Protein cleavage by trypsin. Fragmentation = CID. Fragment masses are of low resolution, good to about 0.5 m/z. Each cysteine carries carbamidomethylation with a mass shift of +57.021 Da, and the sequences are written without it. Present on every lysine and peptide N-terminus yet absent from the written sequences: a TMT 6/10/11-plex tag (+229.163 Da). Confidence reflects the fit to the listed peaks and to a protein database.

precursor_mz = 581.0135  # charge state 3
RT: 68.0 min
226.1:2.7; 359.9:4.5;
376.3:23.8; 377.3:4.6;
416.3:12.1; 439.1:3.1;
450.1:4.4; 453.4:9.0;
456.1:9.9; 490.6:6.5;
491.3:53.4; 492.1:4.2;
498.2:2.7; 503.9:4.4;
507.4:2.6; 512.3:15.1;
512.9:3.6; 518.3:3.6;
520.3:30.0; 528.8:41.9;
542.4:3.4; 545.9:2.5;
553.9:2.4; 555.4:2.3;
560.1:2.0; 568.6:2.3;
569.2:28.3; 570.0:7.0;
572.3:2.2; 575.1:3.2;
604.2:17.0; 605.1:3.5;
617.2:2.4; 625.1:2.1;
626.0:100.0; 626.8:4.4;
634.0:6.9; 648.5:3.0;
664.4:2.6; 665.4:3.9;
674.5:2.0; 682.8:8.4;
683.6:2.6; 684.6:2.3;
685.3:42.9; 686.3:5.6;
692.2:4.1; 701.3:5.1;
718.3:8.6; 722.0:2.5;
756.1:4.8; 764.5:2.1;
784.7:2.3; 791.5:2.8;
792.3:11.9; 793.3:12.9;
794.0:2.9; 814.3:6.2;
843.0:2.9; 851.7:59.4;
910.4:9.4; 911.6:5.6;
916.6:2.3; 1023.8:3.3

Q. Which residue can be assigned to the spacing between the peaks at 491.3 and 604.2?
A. The difference is 112.9, which corresponds to leucine or isoleucine (L/I), residue mass 113.1.

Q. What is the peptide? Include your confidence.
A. LENVPQLNLDK (0.99)

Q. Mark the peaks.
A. [(376.3, "y(1)"), (377.3, "y(1) 13C"), (416.3, "y(5)^2"), (456.1, "b(6)^2"), (491.3, "y(2)"), (512.3, "b(7)^2"), (528.8, "y(7)^2"), (604.2, "y(3)"), (605.1, "y(3) 13C"), (626.0, "b(9)^2"), (685.3, "b(4)"), (686.3, "b(4) 13C"), (718.3, "y(4)"), (910.4, "b(6)"), (911.6, "b(6) 13C")]

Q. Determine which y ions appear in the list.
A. y1, y2, y3, y4, y5 and y7.

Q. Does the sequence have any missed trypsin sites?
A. None were missed.

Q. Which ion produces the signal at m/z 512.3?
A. What appears at m/z 512.3 is b(7)^2, namely the first 7 residues (LENVPQL), charge 2+.

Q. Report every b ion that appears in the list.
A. b4, b6, b7 and b9.